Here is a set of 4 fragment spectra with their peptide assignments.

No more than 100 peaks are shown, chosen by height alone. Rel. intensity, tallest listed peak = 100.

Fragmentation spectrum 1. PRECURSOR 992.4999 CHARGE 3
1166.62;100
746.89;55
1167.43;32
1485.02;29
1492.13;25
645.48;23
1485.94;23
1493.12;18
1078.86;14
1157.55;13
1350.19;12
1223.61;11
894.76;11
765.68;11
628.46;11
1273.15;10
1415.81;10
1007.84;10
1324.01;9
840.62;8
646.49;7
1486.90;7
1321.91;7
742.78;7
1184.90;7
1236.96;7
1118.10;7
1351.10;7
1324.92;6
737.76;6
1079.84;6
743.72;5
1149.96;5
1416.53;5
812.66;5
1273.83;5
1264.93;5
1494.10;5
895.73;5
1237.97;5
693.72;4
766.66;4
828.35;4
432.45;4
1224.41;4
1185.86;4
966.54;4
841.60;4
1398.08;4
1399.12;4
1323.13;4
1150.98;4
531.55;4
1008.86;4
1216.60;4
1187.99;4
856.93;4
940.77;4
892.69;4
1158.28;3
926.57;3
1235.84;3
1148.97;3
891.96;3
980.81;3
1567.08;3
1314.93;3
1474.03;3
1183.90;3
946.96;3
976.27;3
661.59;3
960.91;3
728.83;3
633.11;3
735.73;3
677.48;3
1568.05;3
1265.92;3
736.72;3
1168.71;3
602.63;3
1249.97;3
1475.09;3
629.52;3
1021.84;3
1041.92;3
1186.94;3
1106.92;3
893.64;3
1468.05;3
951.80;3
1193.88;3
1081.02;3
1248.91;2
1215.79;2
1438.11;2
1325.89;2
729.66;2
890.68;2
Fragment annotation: y15^2+ (746.89), b14 (1485.02), y15 (1492.13), b6 (645.48), b14 M+1 (1485.94), y15 M+1 (1493.12), y10 (1078.86), y23-H2O^2+ (1157.55), y8 (894.76), y7 (765.68), b6-NH3 (628.46), y9 (1007.84), b6 M+1 (646.49), b13 (1321.91), y12 (1236.96), y10 M+1 (1079.84), y11 (1149.96), b12 (1264.93), y8 M+1 (895.73), y12 M+1 (1237.97), y7 M+1 (766.66), y4 (432.45), y11 M+1 (1150.98), y5 (531.55), y9 M+1 (1008.86), b12 M+1 (1265.92), y6 (602.63), b6-NH3 M+1 (629.52), b11 (1193.88)
Best hit: NVANM[Oxidation]VPPPEQAGYPGTSAALEYAVTALK
Estimated confidence: 99%

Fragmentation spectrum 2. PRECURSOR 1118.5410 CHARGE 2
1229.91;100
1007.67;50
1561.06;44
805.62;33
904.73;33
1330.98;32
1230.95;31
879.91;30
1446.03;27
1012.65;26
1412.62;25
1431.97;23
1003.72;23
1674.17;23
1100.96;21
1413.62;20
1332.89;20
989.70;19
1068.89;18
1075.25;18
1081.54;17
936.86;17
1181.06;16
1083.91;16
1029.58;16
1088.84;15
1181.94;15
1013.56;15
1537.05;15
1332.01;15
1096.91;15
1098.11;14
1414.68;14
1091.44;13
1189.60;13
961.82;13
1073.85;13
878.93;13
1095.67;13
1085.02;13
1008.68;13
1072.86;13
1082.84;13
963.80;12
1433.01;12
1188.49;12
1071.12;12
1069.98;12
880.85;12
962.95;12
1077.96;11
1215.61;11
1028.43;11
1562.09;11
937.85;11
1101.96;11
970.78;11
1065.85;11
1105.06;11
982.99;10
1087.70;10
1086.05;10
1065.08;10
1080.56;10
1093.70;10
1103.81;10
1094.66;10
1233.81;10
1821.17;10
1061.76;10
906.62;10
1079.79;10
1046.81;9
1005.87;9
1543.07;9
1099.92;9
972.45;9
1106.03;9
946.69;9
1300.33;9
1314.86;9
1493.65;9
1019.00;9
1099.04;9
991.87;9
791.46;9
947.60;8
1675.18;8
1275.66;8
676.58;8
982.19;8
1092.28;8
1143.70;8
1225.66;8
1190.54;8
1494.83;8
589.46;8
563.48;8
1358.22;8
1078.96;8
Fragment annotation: y11 (1229.91), b10 (1007.67), y14 (1561.06), y7 (805.62), y8 (904.73), y12 (1330.98), y11 M+1 (1230.95), y13 (1446.03), b14 (1431.97), y9 (1003.72), y15 (1674.17), b13 (1332.89), b10-H2O (989.70), y12 M+1 (1332.01), b10 M+1 (1008.68), b14 M+1 (1433.01), y14 M+1 (1562.09), b12 (1233.81), y16 (1821.17), b9 (906.62), y17^2+ (946.69), b13-H2O (1314.86), y15 M+1 (1675.18), b7 (676.58), y5 (589.46), b6 (563.48)
Best hit: AAAMAFLDDTPEVVTDDVDIK
Estimated confidence: 99%

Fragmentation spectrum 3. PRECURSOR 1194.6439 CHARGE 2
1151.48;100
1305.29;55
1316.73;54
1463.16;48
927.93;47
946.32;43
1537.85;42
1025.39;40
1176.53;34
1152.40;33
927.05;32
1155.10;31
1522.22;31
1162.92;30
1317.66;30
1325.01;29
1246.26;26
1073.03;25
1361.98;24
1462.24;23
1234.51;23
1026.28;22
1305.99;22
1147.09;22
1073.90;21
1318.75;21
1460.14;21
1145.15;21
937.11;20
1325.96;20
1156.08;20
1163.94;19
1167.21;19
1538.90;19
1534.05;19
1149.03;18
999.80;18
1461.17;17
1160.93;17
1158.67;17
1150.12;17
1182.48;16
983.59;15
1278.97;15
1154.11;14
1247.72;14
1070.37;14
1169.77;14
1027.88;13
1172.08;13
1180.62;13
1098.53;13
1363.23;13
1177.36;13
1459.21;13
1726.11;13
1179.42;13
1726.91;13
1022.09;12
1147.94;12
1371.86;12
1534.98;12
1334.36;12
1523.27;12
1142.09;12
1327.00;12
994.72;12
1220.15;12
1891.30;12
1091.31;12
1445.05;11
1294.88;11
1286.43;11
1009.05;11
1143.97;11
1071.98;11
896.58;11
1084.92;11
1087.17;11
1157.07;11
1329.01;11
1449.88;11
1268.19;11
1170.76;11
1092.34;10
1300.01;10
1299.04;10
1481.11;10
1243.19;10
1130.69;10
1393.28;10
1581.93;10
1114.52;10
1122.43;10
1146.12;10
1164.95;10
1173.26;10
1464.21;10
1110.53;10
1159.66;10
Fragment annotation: y14 (1463.16), y18^2+ (946.32), y13 (1361.98), y10 (1147.09), y15 (1534.05), y9 or a10 (999.80), b10 (1027.88), y10 M+1 (1147.94), b14-H2O (1371.86), y15 M+1 (1534.98), y18 (1891.30), b11 (1084.92), y14 M+1 (1464.21)
Best hit: VLVADPM[Oxidation]LATGGTM[Oxidation]IAAIEELIK
Estimated confidence: 90%

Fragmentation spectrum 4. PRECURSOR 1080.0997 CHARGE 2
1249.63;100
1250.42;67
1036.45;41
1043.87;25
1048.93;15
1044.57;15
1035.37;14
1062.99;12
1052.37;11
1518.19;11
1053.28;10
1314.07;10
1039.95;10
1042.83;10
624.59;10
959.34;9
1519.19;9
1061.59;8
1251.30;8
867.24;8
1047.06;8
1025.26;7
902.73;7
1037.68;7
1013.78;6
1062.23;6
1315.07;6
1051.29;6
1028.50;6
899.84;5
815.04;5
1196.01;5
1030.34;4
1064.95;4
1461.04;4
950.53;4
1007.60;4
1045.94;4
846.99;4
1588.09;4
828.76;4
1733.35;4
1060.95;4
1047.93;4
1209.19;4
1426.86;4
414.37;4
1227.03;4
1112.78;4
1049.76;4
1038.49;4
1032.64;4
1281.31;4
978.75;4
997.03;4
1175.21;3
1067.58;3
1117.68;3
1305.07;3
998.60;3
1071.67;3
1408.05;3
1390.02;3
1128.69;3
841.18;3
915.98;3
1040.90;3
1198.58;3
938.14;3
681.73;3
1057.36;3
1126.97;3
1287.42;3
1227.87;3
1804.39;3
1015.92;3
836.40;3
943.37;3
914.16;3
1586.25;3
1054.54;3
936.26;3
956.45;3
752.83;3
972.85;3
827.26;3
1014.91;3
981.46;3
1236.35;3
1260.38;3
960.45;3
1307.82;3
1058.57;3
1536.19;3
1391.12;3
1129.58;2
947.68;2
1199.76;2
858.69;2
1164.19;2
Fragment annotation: y14 (1518.19), y12 (1314.07), y6 (624.59), y18^2+ (959.34), y14 M+1 (1519.19), y9 (1013.78), y12 M+1 (1315.07), y8 (899.84), y13 (1461.04), y4 (414.37), y10 (1112.78), b11-H2O (1128.69), y7 (752.83), y9 M+1 (1014.91)
Best hit: ELLASQGFSNVNFKPLPAVK
Estimated confidence: 98%

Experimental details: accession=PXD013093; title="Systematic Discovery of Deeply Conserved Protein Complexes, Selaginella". The sample was prepared from Selaginella moellendorffii. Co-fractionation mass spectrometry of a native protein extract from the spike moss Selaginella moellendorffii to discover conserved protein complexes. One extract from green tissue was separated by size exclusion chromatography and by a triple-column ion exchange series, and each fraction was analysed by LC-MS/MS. Enzyme: trypsin. The measurements were made on Orbitrap Fusion Lumos. Fragment m/z values are accurate only to about 0.5.